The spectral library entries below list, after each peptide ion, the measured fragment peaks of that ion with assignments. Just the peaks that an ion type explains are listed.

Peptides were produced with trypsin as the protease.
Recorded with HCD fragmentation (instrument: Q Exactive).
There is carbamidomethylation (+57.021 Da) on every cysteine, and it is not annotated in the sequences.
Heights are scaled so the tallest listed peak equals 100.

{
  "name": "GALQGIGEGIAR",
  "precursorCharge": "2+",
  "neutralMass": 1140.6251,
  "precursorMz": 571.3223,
  "mz": [772.433, 602.327, 416.262, 242.150, 900.494, 883.463, 715.413, 186.088, 441.744, 585.296, 299.173, 244.093],
  "RelativeIntensity": [100, 64, 32, 29, 23, 20, 19, 10, 10, 9, 9, 8],
  "ion": ["y8", "y6", "y4", "b3", "y9", "y9-17", "y7", "internal QG", "y9-18^2+", "y6-17", "internal LQG", "internal GEG"]
}
P(correct): 99%